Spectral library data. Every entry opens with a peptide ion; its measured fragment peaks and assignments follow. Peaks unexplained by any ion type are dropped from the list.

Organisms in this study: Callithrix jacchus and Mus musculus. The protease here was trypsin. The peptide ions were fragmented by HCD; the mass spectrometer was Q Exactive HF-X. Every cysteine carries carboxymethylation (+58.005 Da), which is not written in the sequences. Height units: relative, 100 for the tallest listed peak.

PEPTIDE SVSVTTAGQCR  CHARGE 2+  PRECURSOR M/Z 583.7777
84.0448 32 imm. Q-NH3
101.0713 33 imm. Q
159.1128 100 a2
175.1192 70 y1
187.1079 54 b2
256.1310 23 b3-H2O
274.1386 15 b3
338.1434 21 y6-H2O++
521.2184 63 y4
693.2914 27 y6
794.3420 38 y7
980.4390 27 y9
Est. probability: 0.99

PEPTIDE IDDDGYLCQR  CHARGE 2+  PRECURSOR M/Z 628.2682
101.0712 22 imm. Q
136.0755 100 imm. Y
175.1204 63 y1
201.1231 54 a2
229.1182 37 b2
303.1777 11 y2
464.1881 31 y3
577.2761 48 y4
740.3373 16 y5
797.3574 48 y6
912.3759 26 y7
1027.4087 41 y8
1142.4445 36 y9
Est. probability: 0.99

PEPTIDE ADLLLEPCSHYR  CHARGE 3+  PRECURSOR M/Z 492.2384
102.0552 18 imm. E
110.0715 100 imm. H
136.0758 40 imm. Y
158.0925 10 y1-NH3
159.0760 16 a2
175.1189 82 y1
187.0708 15 b2
300.1540 23 b3
410.6724 22 y6++
466.1884 11 y7-H2O++
562.2726 17 y4
723.2869 17 y5
820.3399 71 y6
949.3749 13 y7
Est. probability: 0.99